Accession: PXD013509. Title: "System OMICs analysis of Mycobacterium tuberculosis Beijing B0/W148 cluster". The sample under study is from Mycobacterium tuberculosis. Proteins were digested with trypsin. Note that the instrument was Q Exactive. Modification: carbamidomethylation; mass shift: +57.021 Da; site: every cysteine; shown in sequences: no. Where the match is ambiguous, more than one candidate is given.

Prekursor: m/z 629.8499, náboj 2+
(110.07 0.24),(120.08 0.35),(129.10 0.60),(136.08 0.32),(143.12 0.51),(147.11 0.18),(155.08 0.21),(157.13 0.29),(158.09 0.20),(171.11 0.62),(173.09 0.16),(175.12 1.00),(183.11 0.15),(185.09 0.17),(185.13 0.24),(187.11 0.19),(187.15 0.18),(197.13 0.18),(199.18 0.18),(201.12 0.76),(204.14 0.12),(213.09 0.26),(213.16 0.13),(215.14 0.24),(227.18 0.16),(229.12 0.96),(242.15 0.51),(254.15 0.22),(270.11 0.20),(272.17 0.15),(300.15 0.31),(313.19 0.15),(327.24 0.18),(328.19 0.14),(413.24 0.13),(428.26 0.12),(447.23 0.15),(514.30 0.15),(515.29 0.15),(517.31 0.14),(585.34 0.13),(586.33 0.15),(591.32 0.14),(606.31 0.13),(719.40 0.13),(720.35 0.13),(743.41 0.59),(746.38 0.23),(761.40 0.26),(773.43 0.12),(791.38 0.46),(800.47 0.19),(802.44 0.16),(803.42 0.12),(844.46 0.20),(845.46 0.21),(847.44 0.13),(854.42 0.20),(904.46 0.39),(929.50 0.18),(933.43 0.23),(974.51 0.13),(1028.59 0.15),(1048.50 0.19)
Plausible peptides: {"LGALIANGAAMTR": "99%"}
PTMs: none
Chemical formula: C53H95N17O16S
From protein: Uncharacterized protein Rv1480 (Rv1480, P9WLX5)
Organism: Mycobacterium tuberculosis
Measured neutral mass: 1257.685 Da
Residues whose order the peaks leave open: L1-G2, G8-T12
Identified fragments: 143.12 [a2], 158.09 [y1-NH3], 171.11 [b2], 175.12 [y1], 242.15 [b3], 606.31 [y6], 720.35 [y7], 791.38 [y8], 904.46 [y9]
Probably co-isolated: LGLEAVQVGAGSR (2+, m/z 628.85): 413.24 [b4], 447.23 [y5], 773.43 [y8], 844.46 [y9]